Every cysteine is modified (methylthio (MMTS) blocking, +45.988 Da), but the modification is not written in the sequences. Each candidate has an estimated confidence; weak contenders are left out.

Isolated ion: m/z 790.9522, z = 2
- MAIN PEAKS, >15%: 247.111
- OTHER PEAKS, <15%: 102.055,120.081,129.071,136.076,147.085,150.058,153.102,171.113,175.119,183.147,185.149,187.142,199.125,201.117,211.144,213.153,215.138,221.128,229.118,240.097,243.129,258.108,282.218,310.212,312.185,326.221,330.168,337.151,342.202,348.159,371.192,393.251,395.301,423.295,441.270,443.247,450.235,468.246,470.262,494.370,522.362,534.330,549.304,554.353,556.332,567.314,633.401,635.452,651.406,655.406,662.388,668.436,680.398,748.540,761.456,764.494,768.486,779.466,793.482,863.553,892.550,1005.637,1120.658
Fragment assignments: 150.058 (y1 +M), 247.111 (y2 +P), 348.159 (y3 +T), 258.108 (b2 +EQ), 468.246 (b4 +PL), 567.314 (b5 +V), 680.398 (b6 +L), 779.466 (b7 +V), 892.550 (b8 +L), 1005.637 (b9 +L), 1120.658 (b10 +D), 240.097 (b2-H2O), 337.151 (b3-H2O), 450.235 (b4-H2O), 549.304 (b5-H2O), 662.388 (b6-H2O), 761.456 (b7-H2O), 102.055 (a1), 187.142 (internal IT-CO), 211.144 (internal PL), 215.138 (internal IT), 229.118 (internal LD), 310.212 (internal PLV), 330.168 (internal DIT), 342.202 (internal LLD), 423.295 (internal PLVL), 441.270 (internal VLLD), 443.247 (internal LDIT), 522.362 (internal PLVLV), 635.452 (internal PLVLVL)
Candidate: EQPLVLVLLDITPM 0.99
Modifications: none; Bond coverage: 11 of 13; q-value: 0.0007; Source protein: Malate dehydrogenase, cytoplasmic (MDH1, Q5ZME2); Residues: 33-46; Order taken from the database: E1-Q2, P3-L4

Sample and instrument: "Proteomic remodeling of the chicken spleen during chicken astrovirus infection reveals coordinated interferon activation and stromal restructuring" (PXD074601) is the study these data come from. The sample was obtained from Gallus gallus. Sample details: strain: specific-pathogen-free White Leghorn; material: spleen; time: 4 days post-infection. The peptides come from proteins digested with trypsin. The data come from Q Exactive.